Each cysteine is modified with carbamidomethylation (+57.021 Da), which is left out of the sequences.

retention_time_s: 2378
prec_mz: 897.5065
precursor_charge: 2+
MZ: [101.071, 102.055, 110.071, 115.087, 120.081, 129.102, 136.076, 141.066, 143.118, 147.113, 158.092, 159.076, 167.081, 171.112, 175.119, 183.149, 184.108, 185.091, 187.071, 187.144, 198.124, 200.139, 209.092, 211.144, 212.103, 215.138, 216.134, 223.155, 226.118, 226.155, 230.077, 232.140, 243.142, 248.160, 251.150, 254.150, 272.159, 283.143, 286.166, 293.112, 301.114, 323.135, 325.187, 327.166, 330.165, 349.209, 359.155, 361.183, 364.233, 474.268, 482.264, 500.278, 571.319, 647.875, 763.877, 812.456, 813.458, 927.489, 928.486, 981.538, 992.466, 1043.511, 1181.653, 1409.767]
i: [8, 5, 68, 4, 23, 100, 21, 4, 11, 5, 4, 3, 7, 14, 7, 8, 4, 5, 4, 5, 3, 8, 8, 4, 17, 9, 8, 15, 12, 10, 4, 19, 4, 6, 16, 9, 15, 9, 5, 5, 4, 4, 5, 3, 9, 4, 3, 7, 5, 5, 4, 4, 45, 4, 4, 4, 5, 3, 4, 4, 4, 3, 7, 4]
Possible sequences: {"GITIDISLWK(me3)FETTK": "probable"}
Mods: trimethylation on K10 | Intensity explained: 34% | Cleavages seen: 9 of 14 | From protein: Elongation factor 1-alpha 2 (Eef1a2, P62631) | Position in protein: 70-84 | Protein's organism: Mus musculus | Residues the ladder does not order: G1-I2, S7-L8, W9-E12
Peak assignments:
* 147.113 = y1+
* 248.160 = y2+
* 349.209 = y3+
* 981.538 = y7+
* 1181.653 = y9+
* 647.875 = y10++
* 1409.767 = y11+
* 812.456 = y13++
* 171.112 = b2+
* 272.159 = b3+
* 500.278 = b5+
* 129.102 = y1-H2O+
* 254.150 = b3-H2O+
* 482.264 = b5-H2O+
* 143.118 = a2+
* 102.055 = imm E
* 120.081 = imm F

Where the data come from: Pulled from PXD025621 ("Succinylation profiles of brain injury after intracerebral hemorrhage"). The analysed material came from Mus musculus. Brain tissue lysed in urea buffer with nicotinamide and trichostatin A, trypsin-digested, succinyllysine peptides enriched with antibody beads, C18 ZipTip desalting; EASY-nLC 1200 reverse-phase gradient, Q Exactive HF(-X) data-dependent HCD, label-free quantification. The sample: strain: C57BL/6; material: brain tissue; treatment: sham (saline injection); time: 3 days after surgery; extract: succinyllysine-enriched peptides. Digestion protease: trypsin. Measured on Q Exactive HF (HCD).